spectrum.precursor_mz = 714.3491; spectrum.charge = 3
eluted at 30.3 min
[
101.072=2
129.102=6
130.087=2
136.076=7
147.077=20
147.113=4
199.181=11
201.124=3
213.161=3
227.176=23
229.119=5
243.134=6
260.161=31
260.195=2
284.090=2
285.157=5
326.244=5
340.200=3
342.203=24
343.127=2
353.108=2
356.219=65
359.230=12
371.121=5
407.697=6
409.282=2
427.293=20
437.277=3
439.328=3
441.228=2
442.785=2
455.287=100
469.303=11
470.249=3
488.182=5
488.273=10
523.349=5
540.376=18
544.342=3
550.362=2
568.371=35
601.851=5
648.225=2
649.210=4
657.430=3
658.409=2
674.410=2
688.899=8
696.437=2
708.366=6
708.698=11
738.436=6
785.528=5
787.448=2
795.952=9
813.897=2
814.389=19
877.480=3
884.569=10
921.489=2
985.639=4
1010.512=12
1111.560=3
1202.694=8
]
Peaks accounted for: 814.39 y6 | 407.70 y6^2 | 1010.51 y8 | 1111.56 y9 | 813.90 y14^2 | 285.16 b3
Candidates, best first:
  LGNMVSLGEETPVPFEHER 0.90
Modified residues: none
Intensity explained: 8%
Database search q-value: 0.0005
Neutral mass: 2140.025 Da

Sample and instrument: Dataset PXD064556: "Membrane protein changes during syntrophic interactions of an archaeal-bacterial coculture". The study's record names Nitratidesulfovibrio vulgaris str. Hildenborough and Methanococcus maripaludis S2. Sample conditions: treatment: monoculture; material: whole cells; medium: CCMA medium, anaerobic, 37 °C; time: stationary phase. Enzyme used for proteolysis: trypsin. Spectra were acquired by HCD fragmentation; the instrument was Orbitrap Exploris 480.